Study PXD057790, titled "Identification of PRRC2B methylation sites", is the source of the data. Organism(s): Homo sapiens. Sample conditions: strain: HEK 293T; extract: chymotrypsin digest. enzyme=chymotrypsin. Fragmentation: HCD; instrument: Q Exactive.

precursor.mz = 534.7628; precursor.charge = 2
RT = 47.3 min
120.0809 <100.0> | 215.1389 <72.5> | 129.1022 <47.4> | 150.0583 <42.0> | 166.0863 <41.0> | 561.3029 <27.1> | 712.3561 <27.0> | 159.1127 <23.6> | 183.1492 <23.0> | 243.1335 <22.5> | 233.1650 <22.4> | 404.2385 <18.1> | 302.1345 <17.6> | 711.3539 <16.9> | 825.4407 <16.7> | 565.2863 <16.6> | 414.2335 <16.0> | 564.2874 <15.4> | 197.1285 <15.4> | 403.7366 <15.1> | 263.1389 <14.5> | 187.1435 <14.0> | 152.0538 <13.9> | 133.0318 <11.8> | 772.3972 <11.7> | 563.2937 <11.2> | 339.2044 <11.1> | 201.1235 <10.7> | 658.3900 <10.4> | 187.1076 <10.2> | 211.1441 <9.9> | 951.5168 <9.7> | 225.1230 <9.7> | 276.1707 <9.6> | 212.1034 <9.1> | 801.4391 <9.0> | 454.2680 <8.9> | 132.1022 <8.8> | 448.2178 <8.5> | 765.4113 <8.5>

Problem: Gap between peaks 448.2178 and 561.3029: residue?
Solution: Gap 113.0851: leucine or isoleucine (L/I), residue mass 113.0841.

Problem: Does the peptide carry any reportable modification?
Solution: The answer is no.

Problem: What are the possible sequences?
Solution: FGKDIPNMF (confidence 98%)

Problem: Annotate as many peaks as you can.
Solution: 120.0809 immonium F, 166.0863 y1, 414.2335 int GKDI, 448.2178 b4, 454.2680 int KDIP, 561.3029 b5, 772.3972 b7

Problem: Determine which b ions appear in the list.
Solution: b4, b5 and b7.

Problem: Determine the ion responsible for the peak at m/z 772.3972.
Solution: The m/z 772.3972 peak is b7, meaning the first 7 residues (FGKDIPN), charge 1+.